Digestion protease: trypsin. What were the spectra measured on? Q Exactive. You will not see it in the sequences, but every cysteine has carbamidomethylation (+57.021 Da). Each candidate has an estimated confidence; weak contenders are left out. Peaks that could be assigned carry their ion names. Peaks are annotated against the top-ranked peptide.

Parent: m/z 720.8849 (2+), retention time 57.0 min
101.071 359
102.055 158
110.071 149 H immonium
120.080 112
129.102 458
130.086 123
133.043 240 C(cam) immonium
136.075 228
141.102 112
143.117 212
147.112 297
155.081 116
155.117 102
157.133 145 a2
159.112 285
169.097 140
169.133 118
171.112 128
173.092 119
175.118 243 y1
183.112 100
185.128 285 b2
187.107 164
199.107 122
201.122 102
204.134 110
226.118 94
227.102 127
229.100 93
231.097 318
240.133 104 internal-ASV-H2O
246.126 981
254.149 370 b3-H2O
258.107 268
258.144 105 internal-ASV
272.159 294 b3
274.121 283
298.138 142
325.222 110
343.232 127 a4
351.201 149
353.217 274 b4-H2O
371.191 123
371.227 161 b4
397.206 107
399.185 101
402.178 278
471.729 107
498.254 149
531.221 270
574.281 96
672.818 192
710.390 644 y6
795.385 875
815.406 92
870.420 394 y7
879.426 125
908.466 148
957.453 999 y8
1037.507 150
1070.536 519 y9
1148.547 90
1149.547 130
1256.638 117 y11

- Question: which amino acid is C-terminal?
  Arginine [R].

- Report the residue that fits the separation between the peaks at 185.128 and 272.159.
  Taking the difference yields 87.031, in agreement with serine (S), residue mass 87.032.

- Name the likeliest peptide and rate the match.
  LASVLSCPTSHLR
Posterior probability: 99%
Close rivals: nothing close
Likely interfering peptide: CLQEIPAETSYK, 2+, precursor 719.85. Ions: y1 147.112, b2 274.121, y3 397.206, b3 402.178, y4 498.254, b4 531.221, y7 795.385, y8 908.466, y9 1037.507